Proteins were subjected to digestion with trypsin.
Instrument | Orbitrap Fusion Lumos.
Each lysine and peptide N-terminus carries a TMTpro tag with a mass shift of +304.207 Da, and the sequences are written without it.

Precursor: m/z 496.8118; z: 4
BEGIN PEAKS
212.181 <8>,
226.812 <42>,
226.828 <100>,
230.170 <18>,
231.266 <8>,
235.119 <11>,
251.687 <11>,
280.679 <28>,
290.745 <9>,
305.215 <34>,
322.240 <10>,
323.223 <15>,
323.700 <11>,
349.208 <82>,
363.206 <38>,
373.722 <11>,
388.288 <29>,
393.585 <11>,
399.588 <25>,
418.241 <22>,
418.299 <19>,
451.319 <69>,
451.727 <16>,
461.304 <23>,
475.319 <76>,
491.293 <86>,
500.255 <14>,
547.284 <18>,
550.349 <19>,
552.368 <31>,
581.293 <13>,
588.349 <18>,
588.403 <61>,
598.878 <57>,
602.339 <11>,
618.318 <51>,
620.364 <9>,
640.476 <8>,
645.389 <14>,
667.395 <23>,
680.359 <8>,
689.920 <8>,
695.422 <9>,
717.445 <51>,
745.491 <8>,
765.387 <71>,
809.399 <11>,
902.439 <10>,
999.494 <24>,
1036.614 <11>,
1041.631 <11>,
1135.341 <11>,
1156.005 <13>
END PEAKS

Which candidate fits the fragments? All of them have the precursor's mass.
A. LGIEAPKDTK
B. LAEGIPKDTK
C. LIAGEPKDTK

Result: A, LGIEAPKDTK.

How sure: very high, 99%
Ion assignments:
mz,ion
305.215,cleaved tag
399.588,y5³⁺
418.299,b1
451.319,y1
475.319,b2
550.349,y4²⁺
552.368,y2
588.403,b3
598.878,y5²⁺
645.389,int PKD
667.395,y3
717.445,b4
Likely interfering peptide: WPHFAEATAR/3 at m/z 497.27, with y4 418.241, y5 547.284, b2 588.349, y6 618.318, y7 765.387, y9 999.494